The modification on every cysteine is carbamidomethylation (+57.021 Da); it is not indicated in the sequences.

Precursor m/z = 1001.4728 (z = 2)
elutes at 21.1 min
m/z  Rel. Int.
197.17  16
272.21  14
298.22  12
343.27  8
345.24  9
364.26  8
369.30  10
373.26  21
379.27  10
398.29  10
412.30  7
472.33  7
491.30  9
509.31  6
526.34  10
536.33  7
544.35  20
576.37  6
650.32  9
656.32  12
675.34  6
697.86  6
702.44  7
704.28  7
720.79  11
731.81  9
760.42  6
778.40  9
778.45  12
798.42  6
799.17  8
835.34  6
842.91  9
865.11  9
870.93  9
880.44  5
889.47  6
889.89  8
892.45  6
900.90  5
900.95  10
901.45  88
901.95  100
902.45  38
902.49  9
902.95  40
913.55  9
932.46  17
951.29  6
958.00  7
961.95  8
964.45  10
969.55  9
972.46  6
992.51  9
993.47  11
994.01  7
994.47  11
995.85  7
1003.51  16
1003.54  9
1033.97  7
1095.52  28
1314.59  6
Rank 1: SIPVFFSEYGCNEVTPR
How sure: 0.99
Matched intensity: 36%
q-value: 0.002
From protein: 1,3-beta-glucanosyltransferase GAS1 (GAS1, P22146)
Measured neutral mass: 2000.931 Da
Peptide ends: one end was not made by the enzyme
Order taken from the database: V4-F5, G10-E13, P16-R17
Explained peaks:
| m/z | ion |
|---|---|
| 272.21 | y2 |
| 373.26 | y3 |
| 472.33 | y4 |
| 932.46 | y8 |
| 1095.52 | y9 |
| 656.32 | y11^2 |
| 901.45 | y15^2 |
| 958.00 | y16^2 |
| 298.22 | b3 |
| 544.35 | b5 |
| 778.45 | b7 |
| 892.45 | y15-18^2 |
| 379.27 | b4-18 |
| 526.34 | b5-18 |
| 760.42 | b7-18 |
| 889.47 | b8-18 |
| 369.30 | a4 |
| 992.51 | precursor-18^2 |

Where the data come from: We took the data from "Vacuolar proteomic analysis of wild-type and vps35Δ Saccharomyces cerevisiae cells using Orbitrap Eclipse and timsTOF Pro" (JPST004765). Species of origin: Saccharomyces cerevisiae. Conditions of this sample: strain: BY4741; material: isolated vacuoles; genotype: vps35 deletion; time: stationary phase. The digesting enzyme was trypsin. Low-resolution MS/MS; allow 0.5 m/z on fragment masses.